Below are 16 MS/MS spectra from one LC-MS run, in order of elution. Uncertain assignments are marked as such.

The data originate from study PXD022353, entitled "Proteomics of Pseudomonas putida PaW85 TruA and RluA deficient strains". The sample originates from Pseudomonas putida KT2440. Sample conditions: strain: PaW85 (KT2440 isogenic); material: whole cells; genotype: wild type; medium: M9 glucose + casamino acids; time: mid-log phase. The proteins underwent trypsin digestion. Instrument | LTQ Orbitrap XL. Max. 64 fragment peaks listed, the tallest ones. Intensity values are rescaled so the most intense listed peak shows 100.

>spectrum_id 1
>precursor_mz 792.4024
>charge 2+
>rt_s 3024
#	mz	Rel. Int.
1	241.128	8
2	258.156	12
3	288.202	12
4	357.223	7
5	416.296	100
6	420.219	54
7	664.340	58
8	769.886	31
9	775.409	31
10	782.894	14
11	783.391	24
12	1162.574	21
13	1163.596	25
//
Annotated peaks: 241.128 is b2-NH3, 258.156 is b2, 357.223 is b3, 420.219 is y4, 782.894 is precursor-NH3^2, 783.391 is precursor-NH3^2+i, 1162.574 is b10
Suggested sequence: TRVPEVVHEDGTSR at M+2
Match confidence: about even, 60%

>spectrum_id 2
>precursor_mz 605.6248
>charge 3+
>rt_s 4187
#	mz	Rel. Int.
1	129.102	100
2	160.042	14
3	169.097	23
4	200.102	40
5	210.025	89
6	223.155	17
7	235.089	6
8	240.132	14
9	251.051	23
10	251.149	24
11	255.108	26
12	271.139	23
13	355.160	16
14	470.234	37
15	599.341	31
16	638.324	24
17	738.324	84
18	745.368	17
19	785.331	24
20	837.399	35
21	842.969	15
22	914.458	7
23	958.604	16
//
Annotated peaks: 200.102 is b2, 235.089 is y2, 271.139 is b3, 470.234 is b5, 638.324 is b7
Suggested sequence: AQAQAPAPAADTATVQSTD at M+1
Match confidence: highly likely, 90%
Formula: C74H120N22O31
Calculated mass: 1812.8490 Da
Cleavages seen: 5 of 18

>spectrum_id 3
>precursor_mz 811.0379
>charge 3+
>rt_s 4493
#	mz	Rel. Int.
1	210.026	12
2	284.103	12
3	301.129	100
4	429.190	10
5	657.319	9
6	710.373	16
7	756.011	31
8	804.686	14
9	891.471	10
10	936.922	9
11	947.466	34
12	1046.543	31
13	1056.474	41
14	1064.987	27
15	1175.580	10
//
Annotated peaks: 301.129 is b2, 429.190 is b3, 756.011 is y20^3, 804.686 is precursor-NH3^3, 936.922 is y17^2, 947.466 is y8, 1046.543 is y9, 1056.474 is y19-NH3^2, 1064.987 is y19^2, 1175.580 is y10
Suggested sequence: YHQQADSSAEHEVGNYSHLTR at M+2
Match confidence: highly likely, 90%
Formula: C102H149N33O37
Calculated mass: 2428.0792 Da
Cleavages seen: 7 of 20

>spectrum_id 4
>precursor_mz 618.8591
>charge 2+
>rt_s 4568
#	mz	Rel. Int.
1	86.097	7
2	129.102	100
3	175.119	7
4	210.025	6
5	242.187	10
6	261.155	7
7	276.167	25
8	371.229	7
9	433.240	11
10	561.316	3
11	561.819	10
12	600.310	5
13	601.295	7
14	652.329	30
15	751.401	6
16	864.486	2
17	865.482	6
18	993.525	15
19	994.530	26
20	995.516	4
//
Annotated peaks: 86.097 is L/I immonium, 129.102 is y1-H2O, 242.187 is b2, 371.229 is b3, 561.316 is y10^2, 561.819 is y10^2+i, 652.329 is y6, 751.401 is y7, 864.486 is y8, 865.482 is y8+i, 993.525 is y9, 994.530 is y9+i
Suggested sequence: IKEIVPSYGTK at M+2
Match confidence: almost certain, 99%
Formula: C57H95N13O17
Calculated mass: 1233.6969 Da
Cleavages seen: 5 of 10

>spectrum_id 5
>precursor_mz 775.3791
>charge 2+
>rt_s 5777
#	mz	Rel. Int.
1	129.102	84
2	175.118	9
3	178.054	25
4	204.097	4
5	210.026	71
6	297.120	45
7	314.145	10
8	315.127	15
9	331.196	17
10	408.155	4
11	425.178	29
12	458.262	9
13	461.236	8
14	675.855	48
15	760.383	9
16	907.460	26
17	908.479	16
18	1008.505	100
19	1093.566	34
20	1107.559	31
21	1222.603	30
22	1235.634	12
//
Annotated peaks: 129.102 is y1-H2O, 297.120 is b3-H2O, 314.145 is int. GQQ, 315.127 is b3, 425.178 is b4-H2O, 461.236 is y4, 760.383 is y7, 907.460 is y8, 1008.505 is y9, 1107.559 is y10, 1235.634 is y11
Suggested sequence: EGQQVTFEAVQGQ[+0.9840]K
Match confidence: about even, 45%
Other possibilities: EGQQVTFEAVQ[+0.9840]GQK (about even, 40%)
Same sequence; the site is what is uncertain.

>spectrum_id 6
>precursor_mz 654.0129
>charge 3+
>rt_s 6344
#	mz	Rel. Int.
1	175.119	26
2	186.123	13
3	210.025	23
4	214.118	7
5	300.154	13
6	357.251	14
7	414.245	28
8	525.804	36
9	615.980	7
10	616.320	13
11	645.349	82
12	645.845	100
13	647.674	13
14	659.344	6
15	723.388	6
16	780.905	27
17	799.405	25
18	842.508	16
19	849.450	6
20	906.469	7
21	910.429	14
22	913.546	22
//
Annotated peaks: 175.119 is y1, 300.154 is b3, 414.245 is y7^2, 615.980 is y16^3, 647.674 is precursor-H2O^3, 659.344 is y11^2, 723.388 is y12^2, 780.905 is y13^2
Suggested sequence: LGEVDKIDFDGVKPDRR at M+1
Match confidence: highly likely, 90%
Formula: C85H139N25O28
Calculated mass: 1958.0221 Da
Cleavages seen: 7 of 16

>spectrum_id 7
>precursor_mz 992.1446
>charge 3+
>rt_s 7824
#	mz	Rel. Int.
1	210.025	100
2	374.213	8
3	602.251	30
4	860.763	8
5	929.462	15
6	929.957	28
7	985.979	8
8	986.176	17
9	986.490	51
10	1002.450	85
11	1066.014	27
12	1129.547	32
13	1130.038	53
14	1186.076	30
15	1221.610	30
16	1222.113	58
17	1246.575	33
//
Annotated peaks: 374.213 is y3, 602.251 is b5, 929.462 is b16^2, 929.957 is b16^2+i, 985.979 is b17^2, 1002.450 is y9, 1129.547 is y20^2, 1186.076 is y21^2, 1221.610 is y22^2, 1222.113 is y22^2+i, 1246.575 is y11
Suggested sequence: YTEHAIQAIADRQTQMLPEGETDQAR at M+2
Match confidence: highly likely, 85%
Formula: C124H198N38O45S
Calculated mass: 2971.4094 Da
Cleavages seen: 7 of 25

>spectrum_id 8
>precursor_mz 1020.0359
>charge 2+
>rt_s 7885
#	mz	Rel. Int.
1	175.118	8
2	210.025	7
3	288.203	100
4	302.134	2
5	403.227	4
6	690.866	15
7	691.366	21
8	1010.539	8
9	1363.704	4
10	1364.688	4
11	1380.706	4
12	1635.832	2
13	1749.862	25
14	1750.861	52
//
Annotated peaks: 175.118 is y1, 288.203 is y2, 302.134 is b3, 403.227 is y3, 690.866 is y13^2, 691.366 is y13^2+i, 1363.704 is b14, 1380.706 is y13, 1749.862 is b17, 1750.861 is b17+i
Suggested sequence: ATELLEPAVAAAPERDDLR at M+2
Match confidence: highly likely, 90%
Formula: C87H145N25O31
Calculated mass: 2036.0538 Da
Cleavages seen: 6 of 18

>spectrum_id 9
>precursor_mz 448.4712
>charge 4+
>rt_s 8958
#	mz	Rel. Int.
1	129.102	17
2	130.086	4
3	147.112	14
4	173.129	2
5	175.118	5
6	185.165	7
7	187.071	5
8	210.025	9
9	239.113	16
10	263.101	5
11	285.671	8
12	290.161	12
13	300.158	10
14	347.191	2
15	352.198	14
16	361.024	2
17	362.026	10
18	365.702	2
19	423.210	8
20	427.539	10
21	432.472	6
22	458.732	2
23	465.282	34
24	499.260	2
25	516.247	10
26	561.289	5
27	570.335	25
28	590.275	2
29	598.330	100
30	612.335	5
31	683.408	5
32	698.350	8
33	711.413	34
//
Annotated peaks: 129.102 is y1-H2O, 130.086 is y1-NH3, 147.112 is y1, 239.113 is b2, 300.158 is int. VAE, 347.191 is y3, 352.198 is b3, 423.210 is y7^2, 458.732 is y8^2, 465.282 is b4, 516.247 is y9^2, 561.289 is y5, 698.350 is y6
Suggested sequence: HTLLM[+15.9949]FDAFHDVAEK at M+1
Match confidence: almost certain, 99%
Formula: C81H120N20O24S
Calculated mass: 1788.8505 Da
Cleavages seen: 10 of 14

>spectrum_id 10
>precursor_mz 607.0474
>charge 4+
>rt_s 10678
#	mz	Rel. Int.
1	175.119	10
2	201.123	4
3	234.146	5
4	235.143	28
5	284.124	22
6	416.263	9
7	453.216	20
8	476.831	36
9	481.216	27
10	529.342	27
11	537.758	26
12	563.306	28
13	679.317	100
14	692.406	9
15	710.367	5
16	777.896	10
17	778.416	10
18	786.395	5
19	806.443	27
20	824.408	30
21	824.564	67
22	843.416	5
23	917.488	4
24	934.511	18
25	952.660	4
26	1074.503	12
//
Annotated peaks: 201.123 is int. LS, 234.146 is y2, 284.124 is int. PAD, 453.216 is b12^3, 481.216 is b8^2, 537.758 is b9^2, 563.306 is y5, 679.317 is b12^2, 710.367 is y6, 824.408 is y7, 1074.503 is b9
Suggested sequence: HSDSFHLHLPADIENFSELSK at M+2
Match confidence: highly likely, 90%
Formula: C108H159N29O35
Calculated mass: 2422.1553 Da
Cleavages seen: 7 of 20

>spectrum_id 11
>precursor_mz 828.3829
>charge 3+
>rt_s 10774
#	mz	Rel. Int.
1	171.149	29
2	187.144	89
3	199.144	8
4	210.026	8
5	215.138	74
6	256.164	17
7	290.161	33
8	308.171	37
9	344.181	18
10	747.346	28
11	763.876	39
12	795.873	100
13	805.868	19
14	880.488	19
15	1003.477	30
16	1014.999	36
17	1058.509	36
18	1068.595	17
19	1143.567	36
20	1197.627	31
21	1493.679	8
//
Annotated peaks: 187.144 is a2, 215.138 is b2, 344.181 is b3, 747.346 is y12^2, 763.876 is y13-CH4SO^2, 795.873 is y13^2, 1493.679 is b13
Suggested sequence: TLEWSTSSPPPFYNFAHM[+15.9949]PEK at M+1
Match confidence: about even, 60%
Other possibilities: TIEWSTSSPPPFYNFAHM[+15.9949]PEK at M+1 (less likely, 25%)
The I/L forms fit the peaks equally well.

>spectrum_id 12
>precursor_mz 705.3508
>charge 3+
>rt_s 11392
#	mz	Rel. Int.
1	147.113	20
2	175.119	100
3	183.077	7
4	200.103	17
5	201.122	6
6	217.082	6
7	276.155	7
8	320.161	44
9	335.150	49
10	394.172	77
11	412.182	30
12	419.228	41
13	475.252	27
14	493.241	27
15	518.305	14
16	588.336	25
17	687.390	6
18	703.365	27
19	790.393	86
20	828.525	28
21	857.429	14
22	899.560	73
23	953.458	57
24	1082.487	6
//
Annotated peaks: 147.113 is y1, 200.103 is int. AQ, 276.155 is y2, 320.161 is b3, 419.228 is b4, 475.252 is y4, 518.305 is b5, 588.336 is y5, 703.365 is y6, 790.393 is y7, 953.458 is y8, 1082.487 is y9
Suggested sequence: VGYVVIDVDAEYSDLAQEK at M+1
Match confidence: almost certain, 99%
Formula: C94H145N21O34
Calculated mass: 2112.0263 Da
Cleavages seen: 11 of 18

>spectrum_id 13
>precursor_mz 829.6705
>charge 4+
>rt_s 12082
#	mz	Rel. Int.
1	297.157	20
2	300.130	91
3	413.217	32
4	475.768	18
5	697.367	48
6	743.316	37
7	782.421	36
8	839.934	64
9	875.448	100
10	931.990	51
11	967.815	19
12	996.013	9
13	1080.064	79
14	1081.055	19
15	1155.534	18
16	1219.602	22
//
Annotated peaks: 297.157 is int. PAQ, 300.130 is b3, 413.217 is b4, 475.768 is y8^2, 697.367 is y13^2, 782.421 is y15^2, 839.934 is y16^2, 875.448 is y17^2, 931.990 is y18^2, 967.815 is y29^3, 996.013 is y19^2, 1080.064 is y21^2, 1155.534 is b12
Suggested sequence: NGQLPSGTVDADPAQLADAVSGALDQHGLRPSR at M+2
Match confidence: highly likely, 90%
Formula: C138H225N45O50
Calculated mass: 3312.6447 Da
Cleavages seen: 10 of 32

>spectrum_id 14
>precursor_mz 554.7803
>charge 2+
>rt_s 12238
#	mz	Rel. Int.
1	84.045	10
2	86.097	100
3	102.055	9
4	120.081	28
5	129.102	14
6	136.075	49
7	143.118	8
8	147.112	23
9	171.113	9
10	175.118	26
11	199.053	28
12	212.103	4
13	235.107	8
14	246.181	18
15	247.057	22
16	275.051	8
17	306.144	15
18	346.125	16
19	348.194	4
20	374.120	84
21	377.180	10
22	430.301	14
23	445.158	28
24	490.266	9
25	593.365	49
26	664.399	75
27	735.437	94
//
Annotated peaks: 86.097 is L/I immonium, 129.102 is y1-H2O, 136.075 is Y immonium, 143.118 is int. VA-CO, 147.112 is y1, 171.113 is int. VA, 235.107 is int. AY, 246.181 is y2, 247.057 is a2, 275.051 is b2, 306.144 is int. AAY, 346.125 is a3, 348.194 is int. YAL, 374.120 is b3, 377.180 is int. AAYA, 430.301 is y4, 445.158 is b4, 593.365 is y5, 664.399 is y6, 735.437 is y7
Suggested sequence: C[+39.9949]MVAAYALVK
Match confidence: more likely than not, 75%

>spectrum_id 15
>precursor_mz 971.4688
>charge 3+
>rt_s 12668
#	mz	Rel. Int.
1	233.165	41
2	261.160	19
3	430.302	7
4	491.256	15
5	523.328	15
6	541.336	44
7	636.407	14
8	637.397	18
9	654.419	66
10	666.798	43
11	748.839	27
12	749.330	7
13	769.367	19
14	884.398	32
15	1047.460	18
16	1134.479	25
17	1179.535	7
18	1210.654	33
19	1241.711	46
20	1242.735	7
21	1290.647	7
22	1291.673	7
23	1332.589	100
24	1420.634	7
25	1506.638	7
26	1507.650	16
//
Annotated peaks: 233.165 is a2, 261.160 is b2, 491.256 is y5, 666.798 is y12^2, 769.367 is y7, 884.398 is y8, 1047.460 is y9, 1134.479 is y10, 1290.647 is b11, 1332.589 is y12, 1506.638 is y14, 1507.650 is y14+i
Suggested sequence: LFYQAGFHVVQLSSPTSYDFMSAASR at M+3
Match confidence: highly likely, 85%
Formula: C133H193N33O39S
Calculated mass: 2908.3854 Da
Cleavages seen: 9 of 25

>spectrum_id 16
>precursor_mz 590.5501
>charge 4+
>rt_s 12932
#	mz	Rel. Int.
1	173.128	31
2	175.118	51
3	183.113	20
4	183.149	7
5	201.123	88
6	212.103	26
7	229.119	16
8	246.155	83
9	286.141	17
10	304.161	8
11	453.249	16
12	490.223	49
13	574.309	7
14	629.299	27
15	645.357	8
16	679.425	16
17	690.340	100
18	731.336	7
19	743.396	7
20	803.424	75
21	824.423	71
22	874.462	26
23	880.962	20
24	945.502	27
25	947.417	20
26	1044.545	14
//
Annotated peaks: 173.128 is a2, 175.118 is y1, 183.113 is b2-H2O, 201.123 is b2, 229.119 is int. VE, 246.155 is y2, 286.141 is y5-H2O^2, 490.223 is y4, 690.340 is y6, 731.336 is b7, 803.424 is y7, 874.462 is y8, 945.502 is y9
Suggested sequence: VTAWGSEMPLNQVAAITVEDAR at M+1
Match confidence: highly likely, 90%
Formula: C102H164N28O34S
Calculated mass: 2357.1685 Da
Cleavages seen: 9 of 21